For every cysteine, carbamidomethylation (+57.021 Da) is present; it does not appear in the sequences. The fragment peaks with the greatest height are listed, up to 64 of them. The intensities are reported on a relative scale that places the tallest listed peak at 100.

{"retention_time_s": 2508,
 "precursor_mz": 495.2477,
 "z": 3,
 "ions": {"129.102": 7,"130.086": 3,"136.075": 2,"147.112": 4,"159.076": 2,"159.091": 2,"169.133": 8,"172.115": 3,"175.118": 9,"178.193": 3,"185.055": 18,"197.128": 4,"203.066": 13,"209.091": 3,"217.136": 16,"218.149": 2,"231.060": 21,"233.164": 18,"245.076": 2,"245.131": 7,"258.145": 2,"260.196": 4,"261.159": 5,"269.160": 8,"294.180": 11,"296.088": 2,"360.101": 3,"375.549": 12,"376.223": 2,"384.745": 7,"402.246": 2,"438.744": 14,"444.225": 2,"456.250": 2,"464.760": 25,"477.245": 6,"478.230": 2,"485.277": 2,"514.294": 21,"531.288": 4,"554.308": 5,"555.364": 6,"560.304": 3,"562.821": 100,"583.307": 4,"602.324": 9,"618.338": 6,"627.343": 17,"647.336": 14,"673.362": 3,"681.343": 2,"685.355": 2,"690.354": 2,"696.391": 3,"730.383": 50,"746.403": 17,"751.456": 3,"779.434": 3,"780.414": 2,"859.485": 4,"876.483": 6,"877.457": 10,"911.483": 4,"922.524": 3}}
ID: DDEPVCGRPLGIR - confident
Formula: C61H102N20O21S; Calculated monoisotopic mass: 1482.7249 Da; Error: -2.5 ppm; Intensity explained: 48%; Source protein: Adipocyte plasma membrane-associated protein (APMAP, Q9HDC9); Residues: 144-156; Organism: Homo sapiens; Observed mass: 1482.721 Da
Annotated peaks: 169.133 (internal-PV-CO), 175.118 (y1), 197.128 (internal-PV), 203.066 (a2), 231.060 (b2), 245.076 (internal-DE), 360.101 (b3), 375.549 (y10^3), 384.745 (y7^2), 456.250 (y8-NH3^2), 464.760 (y8^2), 514.294 (y9^2), 554.308 (y10-NH3^2), 555.364 (y5), 562.821 (y10^2), 618.338 (y11-H2O^2), 627.343 (y11^2), 751.456 (y7-NH3), 911.483 (y8-NH3)
Looks chimeric with: MLVSGAGDIK (2+), giving 147.112 (y1), 245.131 (b2), 260.196 (y2), 560.304 (y6), 647.336 (y7), 746.403 (y8), 859.485 (y9)

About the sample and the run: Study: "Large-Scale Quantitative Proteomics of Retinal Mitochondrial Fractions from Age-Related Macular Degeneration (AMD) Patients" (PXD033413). Sample origin: Homo sapiens. Protein cleavage by trypsin. The mass spectrometer used for acquisition was Orbitrap Fusion Lumos.